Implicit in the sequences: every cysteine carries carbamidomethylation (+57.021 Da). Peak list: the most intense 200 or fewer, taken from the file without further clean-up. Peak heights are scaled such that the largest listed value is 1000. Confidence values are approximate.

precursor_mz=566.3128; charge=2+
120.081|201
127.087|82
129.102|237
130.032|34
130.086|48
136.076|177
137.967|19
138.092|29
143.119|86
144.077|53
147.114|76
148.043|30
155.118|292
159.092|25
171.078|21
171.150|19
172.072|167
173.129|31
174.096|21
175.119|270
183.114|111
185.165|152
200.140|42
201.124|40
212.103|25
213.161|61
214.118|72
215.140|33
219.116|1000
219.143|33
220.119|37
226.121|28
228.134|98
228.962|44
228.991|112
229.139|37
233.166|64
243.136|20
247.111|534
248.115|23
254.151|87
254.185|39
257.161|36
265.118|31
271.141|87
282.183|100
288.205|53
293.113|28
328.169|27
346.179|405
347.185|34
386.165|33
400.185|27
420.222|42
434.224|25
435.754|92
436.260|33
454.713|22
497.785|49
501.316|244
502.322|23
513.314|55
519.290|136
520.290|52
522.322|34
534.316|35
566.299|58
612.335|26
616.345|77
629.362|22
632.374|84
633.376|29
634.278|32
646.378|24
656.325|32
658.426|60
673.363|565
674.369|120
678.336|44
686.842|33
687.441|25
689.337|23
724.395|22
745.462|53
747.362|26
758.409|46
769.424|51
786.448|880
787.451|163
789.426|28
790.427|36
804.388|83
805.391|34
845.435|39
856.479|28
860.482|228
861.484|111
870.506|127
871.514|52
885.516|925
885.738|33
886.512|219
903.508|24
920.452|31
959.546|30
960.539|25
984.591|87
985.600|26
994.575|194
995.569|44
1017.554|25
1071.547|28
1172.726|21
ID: M[Oxidation]VVLGDNLVR (confidence 0.99)
Modifications: oxidation on M1 | Calculated monoisotopic mass: 1130.6118 Da | Precursor error: -0.6 ppm | Matched intensity: 57% | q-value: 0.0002 | Order not fixed by the main ion series: N7-V9
Ion assignments:
175.12 → y1
183.11 → b2-CH4SO
185.17 → internal VL-CO
200.14 → internal NL-CO
213.16 → internal VL
219.12 → a2
220.12 → a2 13C
228.13 → internal NL
229.14 → internal NL 13C
247.11 → b2
248.12 → b2 13C
257.16 → y2-NH3
282.18 → b3-CH4SO
328.17 → b3-H2O
346.18 → b3
347.19 → b3 13C
400.19 → internal LGDN
501.32 → y4
502.32 → y4 13C
534.32 → precursor-CH4SO²⁺
616.35 → y5
673.36 → y6
674.37 → y6 13C
769.42 → y7-NH3
786.45 → y7
787.45 → y7 13C
885.52 → y8
886.51 → y8 13C
984.59 → y9
985.60 → y9 13C

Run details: The sample: organism: Metallosphaera javensis; material: whole cells; treatment: none (host monoculture). The proteins were cleaved with trypsin. Mass spectrometer Orbitrap Exploris 480, fragmentation HCD.